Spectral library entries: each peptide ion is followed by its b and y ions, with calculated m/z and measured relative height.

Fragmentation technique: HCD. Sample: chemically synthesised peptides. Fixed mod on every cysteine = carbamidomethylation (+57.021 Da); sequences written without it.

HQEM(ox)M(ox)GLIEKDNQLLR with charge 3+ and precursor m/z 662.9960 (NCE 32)
175.119=68 [y(1)]
266.125=60 [b(2)]
271.605=6 [b(4) 2+]
288.203=15 [y(2)]
345.123=36 [b(5) 2+]
373.633=39 [b(6) 2+]
395.167=9 [b(3)]
401.287=8 [y(3)]
430.175=9 [b(7) 2+]
443.759=28 [y(7) 2+]
508.280=15 [y(8) 2+]
529.346=10 [y(4)]
542.203=15 [b(4)]
564.822=16 [y(9) 2+]
643.389=58 [y(5)]
649.875=6 [y(11) 2+]
723.393=6 [y(12) 2+]
746.260=45 [b(6)]
758.416=92 [y(6)]
796.910=5 [y(13) 2+]
859.344=29 [b(7)]
861.432=16 [y(14) 2+]
886.510=65 [y(7)]
925.461=9 [y(15) 2+]
972.428=10 [b(8)]
1015.553=100 [y(8)]
1101.470=7 [b(9)]
1128.637=40 [y(9)]
1298.743=5 [y(11)]

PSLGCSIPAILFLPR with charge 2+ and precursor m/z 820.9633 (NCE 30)
175.119=9 [y(1)]
185.092=10 [b(2)]
272.172=10 [y(2)]
298.176=7 [b(3)]
355.198=8 [b(4)]
515.228=7 [b(5)]
602.260=7 [b(6)]
645.408=10 [y(5)]
715.344=12 [b(7)]
926.582=100 [y(8)]
1039.666=12 [y(9)]
1126.698=22 [y(10)]
1286.729=15 [y(11)]
1343.750=17 [y(12)]

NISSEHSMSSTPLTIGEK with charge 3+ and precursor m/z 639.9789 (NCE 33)
147.113=28 [y(1)]
228.134=34 [b(2)]
276.155=4 [y(2)]
315.166=4 [b(3)]
333.177=50 [y(3)]
379.226=36 [y(7) 2+]
446.261=27 [y(4)]
547.309=50 [y(5)]
660.393=18 [y(6)]
668.300=4 [b(6)]
694.348=27 [y(13) 2+]
755.332=4 [b(7)]
757.445=100 [y(7)]
793.380=4 [b(15) 2+]
802.385=8 [y(15) 2+]
845.901=62 [y(16) 2+]
858.493=14 [y(8)]
902.443=4 [y(17) 2+]
945.525=12 [y(9)]
973.404=4 [b(9)]
1032.557=26 [y(10)]
1163.598=16 [y(11)]
1250.630=25 [y(12)]
1387.689=3 [y(13)]

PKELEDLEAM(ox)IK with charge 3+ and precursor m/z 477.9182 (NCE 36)
147.113=37 [y(1)]
226.155=43 [b(2)]
234.644=1 [b(4) 2+]
239.638=1 [y(4) 2+]
260.197=52 [y(2)]
299.166=4 [b(5) 2+]
355.198=46 [b(3)]
356.679=30 [b(6) 2+]
360.702=1 [y(6) 2+]
407.232=28 [y(3)]
413.221=1 [b(7) 2+]
468.282=22 [b(4)]
478.269=100 [y(4)]
597.324=26 [b(5)]
607.312=93 [y(5)]
712.351=48 [b(6)]
720.396=14 [y(6)]
825.435=9 [b(7)]
835.423=7 [y(7)]
954.478=1 [b(8)]
1025.515=1 [b(9)]